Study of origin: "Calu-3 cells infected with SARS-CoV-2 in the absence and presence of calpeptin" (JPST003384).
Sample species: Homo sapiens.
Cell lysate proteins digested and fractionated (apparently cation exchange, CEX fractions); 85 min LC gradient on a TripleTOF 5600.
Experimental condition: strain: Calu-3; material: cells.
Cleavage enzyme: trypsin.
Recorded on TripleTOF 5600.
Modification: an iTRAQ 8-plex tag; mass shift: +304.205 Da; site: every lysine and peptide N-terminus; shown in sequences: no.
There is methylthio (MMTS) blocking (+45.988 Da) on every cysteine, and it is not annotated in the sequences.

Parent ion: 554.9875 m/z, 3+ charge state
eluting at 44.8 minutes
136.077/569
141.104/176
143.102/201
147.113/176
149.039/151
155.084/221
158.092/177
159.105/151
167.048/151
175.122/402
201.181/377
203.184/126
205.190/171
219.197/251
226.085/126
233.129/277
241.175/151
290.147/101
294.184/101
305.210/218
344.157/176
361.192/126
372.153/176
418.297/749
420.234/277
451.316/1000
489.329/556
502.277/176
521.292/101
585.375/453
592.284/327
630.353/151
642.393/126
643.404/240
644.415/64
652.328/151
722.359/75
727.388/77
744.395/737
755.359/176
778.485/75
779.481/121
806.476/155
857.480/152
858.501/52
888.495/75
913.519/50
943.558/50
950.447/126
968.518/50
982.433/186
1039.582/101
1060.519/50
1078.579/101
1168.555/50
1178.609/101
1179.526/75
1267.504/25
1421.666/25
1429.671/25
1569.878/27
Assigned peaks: b1 = 418.30 | y6 = 744.40 | imm(Y) = 136.08 | b2 = 489.33 | y1 = 175.12 | y7-H2O++ = 420.23 | b4 = 643.40 | intact tag = 305.21 | y1-NH3 = 158.09 | b5 = 806.48 | y7 = 857.48 | y5 = 630.35 | y9-NH3 = 1060.52
Leading candidate: LAPGYINQEVVR
Estimated probability: 0.99
Precursor error: -0.1 ppm; Taxon: Homo sapiens; Measured neutral mass: 1661.941 Da; Order not fixed by the main ion series: P3-G4, Q8-V11